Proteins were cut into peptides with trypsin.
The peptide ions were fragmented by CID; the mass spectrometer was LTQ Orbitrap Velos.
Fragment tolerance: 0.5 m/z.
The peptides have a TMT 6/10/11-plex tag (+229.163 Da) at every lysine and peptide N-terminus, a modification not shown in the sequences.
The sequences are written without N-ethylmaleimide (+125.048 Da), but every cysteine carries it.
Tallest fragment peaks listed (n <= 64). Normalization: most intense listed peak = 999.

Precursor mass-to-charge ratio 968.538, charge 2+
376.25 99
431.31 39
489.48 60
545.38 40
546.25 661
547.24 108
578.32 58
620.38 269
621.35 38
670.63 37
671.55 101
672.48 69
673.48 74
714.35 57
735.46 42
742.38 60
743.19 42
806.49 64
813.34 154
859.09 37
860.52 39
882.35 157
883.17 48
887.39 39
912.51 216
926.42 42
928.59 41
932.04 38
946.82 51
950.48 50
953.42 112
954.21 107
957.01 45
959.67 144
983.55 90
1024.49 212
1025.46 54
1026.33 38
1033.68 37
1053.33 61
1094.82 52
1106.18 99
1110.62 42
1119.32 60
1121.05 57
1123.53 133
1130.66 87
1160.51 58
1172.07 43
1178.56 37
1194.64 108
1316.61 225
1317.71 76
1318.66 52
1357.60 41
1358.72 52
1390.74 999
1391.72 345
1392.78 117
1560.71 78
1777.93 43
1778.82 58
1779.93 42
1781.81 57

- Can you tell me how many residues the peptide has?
  Peptide length = 14 residues.

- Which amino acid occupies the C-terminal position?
  K (lysine).

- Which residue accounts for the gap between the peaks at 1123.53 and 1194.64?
  Subtraction gives 71.11, which matches the residue mass of alanine (A) (71.04).

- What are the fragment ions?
  376.25 = y1, 620.38 = y3, 735.46 = y4, 806.49 = y5, 953.42 = y6, 1024.49 = y7, 1123.53 = y8, 1194.64 = y9, 1390.74 = y11, 431.31 = b2, 546.25 = b3, 742.38 = b5, 813.34 = b6, 912.51 = b7, 983.55 = b8, 1130.66 = b9, 1316.61 = b11, 1560.71 = b13, 714.35 = a5, 959.67 = parent-H2O^2, 547.24 = b3 M+1, 621.35 = y3 M+1, 1025.46 = y7 M+1, 1317.71 = b11 M+1, 1391.72 = y11 M+1

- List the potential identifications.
  SNDPVAVAFADMLK (almost certain)